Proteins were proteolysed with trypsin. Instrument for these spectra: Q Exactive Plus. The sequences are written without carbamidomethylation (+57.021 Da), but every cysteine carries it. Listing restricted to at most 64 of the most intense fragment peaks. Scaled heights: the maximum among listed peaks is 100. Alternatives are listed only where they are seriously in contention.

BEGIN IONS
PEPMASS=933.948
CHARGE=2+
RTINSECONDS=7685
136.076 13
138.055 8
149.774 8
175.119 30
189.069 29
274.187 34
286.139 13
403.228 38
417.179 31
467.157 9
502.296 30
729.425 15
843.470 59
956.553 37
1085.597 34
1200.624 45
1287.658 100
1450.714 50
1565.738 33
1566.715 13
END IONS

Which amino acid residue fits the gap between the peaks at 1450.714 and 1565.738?
The interval measures 115.024 and matches aspartate (D), residue mass 115.027.

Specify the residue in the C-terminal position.
That is arginine (R).

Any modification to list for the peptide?
No, nothing to report.

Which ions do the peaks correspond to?
175.119 y1 | 274.187 y2 | 403.228 y3 | 502.296 y4 | 729.425 y6 | 843.470 y7 | 956.553 y8 | 1085.597 y9 | 1200.624 y10 | 1287.658 y11 | 1450.714 y12 | 1565.738 y13 | 189.069 b2 | 417.179 b4 | 286.139 internal GLD | 136.076 immonium Y

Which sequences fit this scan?
MGLDYSDEINQVVEVR 0.99